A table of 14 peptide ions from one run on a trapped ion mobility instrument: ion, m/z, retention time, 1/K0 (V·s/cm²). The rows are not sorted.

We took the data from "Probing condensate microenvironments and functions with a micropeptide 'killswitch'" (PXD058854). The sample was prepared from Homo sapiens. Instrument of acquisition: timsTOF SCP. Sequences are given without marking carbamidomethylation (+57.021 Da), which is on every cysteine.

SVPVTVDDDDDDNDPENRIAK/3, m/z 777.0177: 25.5 min, 1/K0 0.884
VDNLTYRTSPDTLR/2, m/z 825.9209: 23.8 min, 1/K0 1.080
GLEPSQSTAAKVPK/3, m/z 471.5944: 17.3 min, 1/K0 0.791
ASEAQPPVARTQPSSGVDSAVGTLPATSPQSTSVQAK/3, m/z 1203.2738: 31.4 min, 1/K0 1.141
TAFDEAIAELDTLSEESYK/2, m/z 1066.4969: 59.5 min, 1/K0 1.200
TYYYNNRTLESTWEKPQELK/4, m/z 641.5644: 32.9 min, 1/K0 0.904
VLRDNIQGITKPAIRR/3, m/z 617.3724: 23.2 min, 1/K0 0.912
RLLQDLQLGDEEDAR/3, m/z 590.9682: 34.2 min, 1/K0 0.832
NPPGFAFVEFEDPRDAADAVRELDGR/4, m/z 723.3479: 51.6 min, 1/K0 0.968
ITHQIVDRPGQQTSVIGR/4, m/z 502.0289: 20.4 min, 1/K0 0.841
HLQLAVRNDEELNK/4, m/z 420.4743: 21.7 min, 1/K0 0.755
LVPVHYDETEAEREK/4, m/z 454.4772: 19.2 min, 1/K0 0.772
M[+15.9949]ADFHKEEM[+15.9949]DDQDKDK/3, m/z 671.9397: 11.0 min, 1/K0 0.888
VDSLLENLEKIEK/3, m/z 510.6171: 44.3 min, 1/K0 0.842